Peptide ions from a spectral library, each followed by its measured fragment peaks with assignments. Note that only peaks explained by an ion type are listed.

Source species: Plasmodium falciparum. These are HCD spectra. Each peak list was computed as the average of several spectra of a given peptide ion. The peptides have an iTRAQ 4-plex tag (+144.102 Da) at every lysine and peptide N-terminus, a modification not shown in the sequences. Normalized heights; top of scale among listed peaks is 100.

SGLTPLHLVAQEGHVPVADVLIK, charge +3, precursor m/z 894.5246
110.071[47%] <imm(H)> | 145.108[14%] <whole tag> | 167.093[7%] <GH-CO internal> | 169.134[15%] <VP-CO internal>
195.088[8%] <GH internal> | 197.129[13%] <VP internal> | 232.141[6%] <b1+> | 251.150[6%] <LH internal>
268.166[8%] <PVA internal> | 286.140[6%] <VAD internal> | 289.163[6%] <b2+> | 291.215[67%] <y1+>
374.252[25%] <a3+> | 383.193[27%] <PVAD internal> | 402.247[29%] <b3+> | 404.299[52%] <y2+>
425.749[35%] <b7++> | 461.288[5%] <PLHL internal> | 482.259[13%] <PVADV internal> | 482.293[23%] <b8++>
485.285[41%] <b4-H2O+> | 503.295[25%] <b4+> | 517.384[39%] <y3+> | 531.826[16%] <b9++>
560.356[7%] <PLHLV internal> | 567.347[20%] <b10++> | 595.346[23%] <PVADVL internal> | 616.452[36%] <y4+>
631.377[15%] <b11++> | 685.437[9%] <a6+> | 695.895[12%] <b12++> | 713.433[36%] <b6+>
724.406[20%] <b13++> | 731.480[11%] <y5+> | 784.429[6%] <b14-NH3++> | 792.934[38%] <b14++>
802.518[16%] <y6+> | 822.497[8%] <a7+> | 842.469[17%] <b15++> | 850.493[20%] <b7+>
963.578[14%] <b8+> | 998.638[100%] <y8+> | 1062.645[12%] <b9+> | 1097.706[8%] <y9+>
Conf.: 99%

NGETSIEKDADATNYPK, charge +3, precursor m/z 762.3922
136.076[8%] <imm(Y)> | 145.107[10%] <whole tag> | 259.153[12%] <b1+> | 291.216[19%] <y1+>
388.269[100%] <y2+> | 445.218[17%] <b3+> | 551.332[14%] <y3+> | 574.316[13%] <b8++>
615.284[5%] <b5-H2O+> | 631.828[33%] <b9++> | 633.297[5%] <b5+> | 665.379[7%] <y4+>
667.347[8%] <b10++> | 705.880[10%] <y10++> | 716.352[5%] <b11-NH3++> | 724.860[58%] <b11++>
756.721[40%] <p-NH3+++> | 760.378[16%] <b12++> | 766.421[8%] <y5+> | 801.900[8%] <b13-H2O++>
810.902[7%] <b13++> | 837.461[26%] <y6+> | 858.918[6%] <b14-H2O++> | 859.418[7%] <b14-NH3++>
867.924[24%] <b14++> | 870.456[5%] <y13++> | 875.424[6%] <b7+> | 920.982[10%] <y14++>
921.479[12%] <y14++ isotope> | 935.462[7%] <y7-NH3+> | 949.456[6%] <b15++> | 952.491[6%] <y7+>
1014.010[9%] <y16++> | 1014.517[17%] <y16++ isotope> | 1023.527[10%] <y8+>
Conf.: 99%

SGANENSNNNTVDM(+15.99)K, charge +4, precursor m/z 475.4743
102.055[38%] <imm(E)> | 104.053[22%] <imm(M)> | 145.109[39%] <whole tag> | 289.164[30%] <b2+>
291.216[100%] <y1+> | 332.206[22%] <a3+> | 360.201[64%] <b3+> | 374.253[79%] <y2-CH4SO+>
438.252[52%] <y2+> | 489.281[77%] <y3-CH4SO+> | 553.279[58%] <y3+> | 575.293[8%] <a5+>
588.349[18%] <y4-CH4SO+> | 603.289[48%] <b5+> | 652.345[13%] <y4+> | 717.329[18%] <b6+>
Conf.: 99%

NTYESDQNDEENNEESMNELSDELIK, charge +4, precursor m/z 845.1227
101.071[7%] <imm(Q)> | 102.055[23%] <imm(E)> | 104.053[8%] <imm(M)> | 136.076[50%] <imm(Y)>
145.109[12%] <whole tag> | 259.153[7%] <b1+> | 291.216[100%] <y1+> | 332.109[9%] <ESD internal>
358.137[7%] <DQN internal> | 360.202[6%] <b2+> | 404.301[42%] <y2+> | 517.386[15%] <y3+>
523.266[10%] <b3+> | 646.430[10%] <y4+> | 652.310[24%] <b4+> | 739.341[7%] <b5+>
761.457[9%] <y5+> | 848.490[22%] <y6+> | 854.370[17%] <b6+> | 961.575[7%] <y7+>
982.433[8%] <b7+>
Conf.: 99%

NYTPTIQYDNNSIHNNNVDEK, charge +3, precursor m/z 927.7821
110.072[68%] <imm(H)> | 136.076[43%] <imm(Y)> | 145.109[50%] <whole tag> | 171.114[7%] <TP-CO internal>
181.098[12%] <TP-H2O internal> | 184.073[16%] <NS-H2O internal> | 199.109[12%] <TP internal> | 202.083[10%] <NS internal>
229.093[33%] <NN internal> | 230.078[16%] <DN internal> | 231.158[7%] <a1+> | 242.151[6%] <IQ internal>
252.111[14%] <HN internal> | 259.153[42%] <b1+> | 291.216[100%] <y1+> | 343.138[7%] <NNN internal>
344.122[6%] <DNN internal> | 394.223[9%] <a2+> | 402.249[23%] <y2-H2O+> | 420.260[52%] <y2+>
422.218[21%] <b2+> | 440.253[8%] <PTIQ internal> | 479.240[12%] <IHNN internal> | 495.271[7%] <a3+>
505.256[36%] <b3-H2O+> | 523.266[26%] <b3+> | 535.289[17%] <y3+> | 557.277[13%] <y8++>
703.357[11%] <b5-H2O+> | 721.370[12%] <b5+> | 748.402[7%] <y5+> | 834.457[6%] <b6+>
862.445[12%] <y6+> | 962.511[7%] <b7+> | 976.489[20%] <y7+> | 1113.546[18%] <y8+>
Conf.: 99%

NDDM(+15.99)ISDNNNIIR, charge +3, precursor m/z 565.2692
145.109[18%] <whole tag> | 175.120[39%] <y1+> | 185.057[6%] <SD-H2O internal> | 200.141[7%] <NI-CO internal>
201.124[6%] <IS internal> | 203.067[5%] <SD internal> | 228.135[8%] <NI internal> | 229.094[16%] <NN internal>
230.078[13%] <DN internal> | 259.153[15%] <b1+> | 288.205[25%] <y2+> | 374.181[17%] <b2+>
401.289[16%] <y3+> | 489.208[100%] <b3+> | 515.332[18%] <y4+> | 572.246[22%] <b4-CH4SO+>
629.378[19%] <y5+> | 636.245[86%] <b4+> | 721.337[5%] <a5+> | 726.395[11%] <y6-NH3+>
743.419[34%] <y6+> | 749.328[12%] <b5+> | 841.421[12%] <y7-NH3+> | 858.447[36%] <y7+>
928.453[19%] <y8-NH3+> | 945.479[40%] <y8+>
Conf.: 99%